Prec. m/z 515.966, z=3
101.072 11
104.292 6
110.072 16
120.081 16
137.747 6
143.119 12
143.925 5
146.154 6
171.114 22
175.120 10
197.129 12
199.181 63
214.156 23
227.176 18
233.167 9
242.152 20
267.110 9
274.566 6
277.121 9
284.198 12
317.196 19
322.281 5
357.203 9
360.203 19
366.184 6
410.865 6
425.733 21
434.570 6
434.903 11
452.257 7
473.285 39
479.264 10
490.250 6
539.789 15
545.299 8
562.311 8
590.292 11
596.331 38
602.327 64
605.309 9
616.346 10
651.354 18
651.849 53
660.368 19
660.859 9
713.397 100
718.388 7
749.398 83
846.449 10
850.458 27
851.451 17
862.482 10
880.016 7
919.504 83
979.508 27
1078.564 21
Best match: IIQIVEHPALDAAR
Certainty: 0.99
Lower-ranked matches: none in contention
PTMs: none
Monoisotopic mass: 1544.8675 Da
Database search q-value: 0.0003
Cleavage: one end was not made by the enzyme
Fragment matches:
101.072 immonium Q
110.072 immonium H
175.120 y1
199.181 a2
214.156 int. IQ-CO
227.176 b2
242.152 int. IQ
267.110 int. EH
317.196 y3
357.203 y7²⁺
425.733 y8²⁺
479.264 int. IVEH
490.250 y9²⁺
539.789 y10²⁺
596.331 y11²⁺
616.346 y6
651.354 y12-H2O²⁺
651.849 y12-NH3²⁺
660.368 y12²⁺
713.397 y7
850.458 y8
979.508 y9
1078.564 y10

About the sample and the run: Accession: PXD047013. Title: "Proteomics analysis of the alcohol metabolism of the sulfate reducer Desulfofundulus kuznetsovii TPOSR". The sample was sourced from Desulfofundulus sp. TPOSR. The sample: strain: TPOSR (DSM 110707); genome: GCF_011393055.1; material: cells; treatment: lactate (20 mM) as electron donor; time: mid-exponential phase. The enzyme used for digestion was trypsin. The peptide ions were fragmented by HCD; the mass spectrometer was Orbitrap Exploris 480.